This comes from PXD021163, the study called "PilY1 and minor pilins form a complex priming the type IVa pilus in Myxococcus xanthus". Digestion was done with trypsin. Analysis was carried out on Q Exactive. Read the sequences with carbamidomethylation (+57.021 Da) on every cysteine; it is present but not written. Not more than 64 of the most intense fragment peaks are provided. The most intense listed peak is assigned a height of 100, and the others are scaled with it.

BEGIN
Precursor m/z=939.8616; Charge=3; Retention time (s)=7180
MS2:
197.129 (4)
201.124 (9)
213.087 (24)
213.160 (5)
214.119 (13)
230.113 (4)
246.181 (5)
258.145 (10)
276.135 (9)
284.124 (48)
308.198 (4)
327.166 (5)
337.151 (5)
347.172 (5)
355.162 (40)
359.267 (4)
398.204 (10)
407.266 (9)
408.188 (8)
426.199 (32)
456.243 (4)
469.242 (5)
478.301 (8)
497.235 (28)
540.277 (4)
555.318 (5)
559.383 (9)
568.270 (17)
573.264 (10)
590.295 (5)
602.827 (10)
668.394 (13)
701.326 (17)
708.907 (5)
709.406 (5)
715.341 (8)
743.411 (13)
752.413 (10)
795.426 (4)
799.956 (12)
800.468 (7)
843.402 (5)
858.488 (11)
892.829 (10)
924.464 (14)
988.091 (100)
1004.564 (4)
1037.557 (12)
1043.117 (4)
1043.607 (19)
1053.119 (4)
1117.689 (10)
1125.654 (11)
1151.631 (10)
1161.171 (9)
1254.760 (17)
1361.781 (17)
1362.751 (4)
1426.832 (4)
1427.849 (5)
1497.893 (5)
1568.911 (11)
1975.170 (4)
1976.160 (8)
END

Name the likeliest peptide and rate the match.
* AAPDAAAFQPPLVAATAHGFAALVSLLVK [confident]

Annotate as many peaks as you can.
201.124 -> internal SL, 213.087 -> internal PD, 213.160 -> internal LV, 214.119 -> internal AAA, 246.181 -> y2, 276.135 -> internal FQ, 284.124 -> internal APD, 308.198 -> internal PPL, 327.166 -> a4, 337.151 -> b4-H2O, 347.172 -> internal AFQ, 355.162 -> b4, 359.267 -> y3, 398.204 -> a5, 407.266 -> internal PPLV, 408.188 -> b5-H2O, 426.199 -> b5, 469.242 -> a6, 478.301 -> internal PPLVA, 497.235 -> b6, 540.277 -> a7, 559.383 -> y5, 568.270 -> b7, 573.264 -> internal PDAAAF, 715.341 -> b8, 843.402 -> b9, 988.091 -> y20^2, 1043.117 -> y21-H2O^2, 1043.607 -> y21-NH3^2, 1117.689 -> y11, 1125.654 -> y22^2, 1161.171 -> y23^2, 1254.760 -> y12, 1426.832 -> y14, 1497.893 -> y15, 1568.911 -> y16, 1975.170 -> y20, 1976.160 -> y20+i

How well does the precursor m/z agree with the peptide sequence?
Since the calculated m/z is 939.8602, the error works out to +1.4 ppm.